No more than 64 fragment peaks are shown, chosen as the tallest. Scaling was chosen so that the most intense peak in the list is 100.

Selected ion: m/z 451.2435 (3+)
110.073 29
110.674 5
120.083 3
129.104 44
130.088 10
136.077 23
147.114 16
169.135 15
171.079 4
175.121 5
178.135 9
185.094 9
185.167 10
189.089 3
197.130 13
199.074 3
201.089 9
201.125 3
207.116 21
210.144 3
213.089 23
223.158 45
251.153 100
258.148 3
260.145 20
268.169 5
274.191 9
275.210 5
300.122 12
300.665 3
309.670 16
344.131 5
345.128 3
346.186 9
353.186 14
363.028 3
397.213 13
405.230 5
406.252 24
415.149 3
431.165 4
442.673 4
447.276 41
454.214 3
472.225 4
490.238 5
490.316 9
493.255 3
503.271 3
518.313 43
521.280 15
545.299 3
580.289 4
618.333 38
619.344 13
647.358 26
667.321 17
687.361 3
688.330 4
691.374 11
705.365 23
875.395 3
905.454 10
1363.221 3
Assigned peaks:
y1	147.114
y2	275.210
y3	406.252
y4	521.280
y5	618.333
y5²⁺	309.670
y6	705.365
y6²⁺	353.186
y8	905.454
b2	251.153
b4	447.276
b5	518.313
b6	647.358
y1-H2O	129.104
y1-NH3	130.088
y4-H2O	503.271
y5-H2O²⁺	300.665
y6-H2O	687.361
a2	223.158
a5	490.316
int. PV-CO	169.135
int. SP	185.094
int. PV	197.130
int. AE	201.089
int. PD	213.089
int. MK	260.145
int. PVA	268.169
int. SPD	300.122
int. PDM	344.131
int. PVAE	397.213
int. SPDM	431.165
int. PDMK	472.225
immonium H	110.073
Match: HLPVAESPDMKK [very high, 99%]
Mods: none
Calculated monoisotopic mass: 1350.6966 Da
Bond coverage: 9 of 11
Neutral mass: 1350.709 Da

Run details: In terms of species, the sample is from Homo sapiens. Dissociation method: HCD.